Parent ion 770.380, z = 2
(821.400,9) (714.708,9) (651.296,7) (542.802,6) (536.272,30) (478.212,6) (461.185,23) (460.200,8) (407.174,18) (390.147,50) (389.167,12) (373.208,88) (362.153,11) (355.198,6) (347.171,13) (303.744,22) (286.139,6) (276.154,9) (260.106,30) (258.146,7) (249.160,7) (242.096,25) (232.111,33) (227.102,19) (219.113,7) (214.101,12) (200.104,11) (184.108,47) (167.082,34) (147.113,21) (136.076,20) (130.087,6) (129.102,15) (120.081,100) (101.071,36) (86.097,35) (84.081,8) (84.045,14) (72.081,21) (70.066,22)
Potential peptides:
- QMFAQLGLDYPEK: 99%
Modified residues: none | Molecular formula: C70H106N16O21S | Bond coverage: 9 of 12 | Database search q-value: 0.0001 | Species: Fructobacillus tropaeoli | Measured neutral mass: 1538.745 Da | Order taken from the database: Q1-M2, Q5-L6, G7-L8
Ions assigned:
(821.400,9) [y7] (714.708,9) [n/a] (651.296,7) [y5] (542.802,6) [n/a] (536.272,30) [y4] (478.212,6) [b4] (461.185,23) [b4-NH3] (460.200,8) [b4-H2O] (407.174,18) [b3] (390.147,50) [b3-NH3] (389.167,12) [b3-H2O] (373.208,88) [y3] (362.153,11) [n/a] (355.198,6) [y3-H2O] (347.171,13) [int. FAQ] (303.744,22) [n/a] (286.139,6) [int. GLD] (276.154,9) [y2] (260.106,30) [b2] (258.146,7) [y2-H2O] (249.160,7) [n/a] (242.096,25) [b2-H2O] (232.111,33) [a2] (227.102,19) [int. PE] (219.113,7) [int. FA] (214.101,12) [n/a] (200.104,11) [int. AQ] (184.108,47) [n/a] (167.082,34) [n/a] (147.113,21) [y1] (136.076,20) [Imm-Y] (130.087,6) [y1-NH3] (129.102,15) [y1-H2O] (120.081,100) [Imm-F] (101.071,36) [a1] (86.097,35) [Imm-L/I] (84.081,8) [Imm-K-NH3] (84.045,14) [Imm-E-H2O] (72.081,21) [n/a] (70.066,22) [Imm-P]

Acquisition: The sample was sourced from Fructobacillus tropaeoli. Sample conditions: strain: CRL 2034; material: cell-free extract; medium: MRSf; time: 24 h growth; extract: size-exclusion chromatography selenium peak fraction, trypsin digest. Proteins were proteolysed with trypsin. The spectra come from Q Exactive HF, and fragmentation was by HCD.